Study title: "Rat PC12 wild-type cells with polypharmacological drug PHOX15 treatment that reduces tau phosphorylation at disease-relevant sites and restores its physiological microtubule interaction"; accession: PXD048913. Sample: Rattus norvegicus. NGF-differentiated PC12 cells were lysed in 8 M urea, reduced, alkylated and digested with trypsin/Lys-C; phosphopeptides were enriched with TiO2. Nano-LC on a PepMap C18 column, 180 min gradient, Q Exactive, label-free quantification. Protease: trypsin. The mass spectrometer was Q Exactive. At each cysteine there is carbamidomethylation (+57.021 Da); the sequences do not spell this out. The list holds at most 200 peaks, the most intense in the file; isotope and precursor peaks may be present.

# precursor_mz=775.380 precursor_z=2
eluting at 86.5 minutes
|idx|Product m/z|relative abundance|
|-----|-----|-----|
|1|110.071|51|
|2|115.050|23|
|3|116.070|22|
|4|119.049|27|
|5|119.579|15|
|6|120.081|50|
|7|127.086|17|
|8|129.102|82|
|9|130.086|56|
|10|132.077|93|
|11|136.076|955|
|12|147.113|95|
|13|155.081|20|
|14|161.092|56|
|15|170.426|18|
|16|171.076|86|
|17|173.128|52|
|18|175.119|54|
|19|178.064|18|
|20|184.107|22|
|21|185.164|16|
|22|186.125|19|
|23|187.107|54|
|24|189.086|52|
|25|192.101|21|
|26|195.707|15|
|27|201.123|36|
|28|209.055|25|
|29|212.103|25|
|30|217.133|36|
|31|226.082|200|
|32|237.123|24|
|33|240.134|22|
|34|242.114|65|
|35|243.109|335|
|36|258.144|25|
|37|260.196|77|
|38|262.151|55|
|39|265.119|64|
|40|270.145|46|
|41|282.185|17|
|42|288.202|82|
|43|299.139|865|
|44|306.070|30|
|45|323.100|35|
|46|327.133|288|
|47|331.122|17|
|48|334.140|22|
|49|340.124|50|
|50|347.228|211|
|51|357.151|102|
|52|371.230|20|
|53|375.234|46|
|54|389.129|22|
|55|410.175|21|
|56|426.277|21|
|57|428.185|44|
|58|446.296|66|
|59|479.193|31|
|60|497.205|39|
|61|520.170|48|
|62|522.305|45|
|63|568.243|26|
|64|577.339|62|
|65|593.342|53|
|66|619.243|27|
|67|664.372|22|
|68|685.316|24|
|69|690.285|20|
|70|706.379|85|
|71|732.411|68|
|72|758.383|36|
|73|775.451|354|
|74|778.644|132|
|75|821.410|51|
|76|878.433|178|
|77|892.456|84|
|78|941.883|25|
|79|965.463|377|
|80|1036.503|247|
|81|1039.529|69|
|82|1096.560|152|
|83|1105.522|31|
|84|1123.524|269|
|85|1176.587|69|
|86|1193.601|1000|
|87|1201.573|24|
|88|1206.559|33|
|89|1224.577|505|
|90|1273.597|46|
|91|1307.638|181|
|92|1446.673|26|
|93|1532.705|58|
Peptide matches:
1. NQNPGFNNAAFISR (99%)
PTMs: none; Elemental formula: C67H100N22O21; Theoretical neutral mass: 1548.7433 Da; Neutral mass: 1548.745 Da; Order not fixed by the main ion series: N1-Q2
Peak assignments:
175.119 → y1
262.151 → y2
375.234 → y3
522.305 → y4
593.342 → y5
664.372 → y6
892.456 → y8
1039.529 → y9
1096.560 → y10
1193.601 → y11
1307.638 → y12
243.109 → b2
357.151 → b3
1176.587 → y11-NH3
226.082 → b2-NH3
340.124 → b3-NH3
120.081 → F immonium
Apparently also in the isolation window: YYTSASGDEMVSLK (2+, m/z 775.85): y1 147.113, y2 260.196, b2 327.133, y3 347.228, y4 446.296, y5 577.339, y6 706.379, y7 821.410, y8 878.433, y9 965.463, y10 1036.503, y11 1123.524, y12 1224.577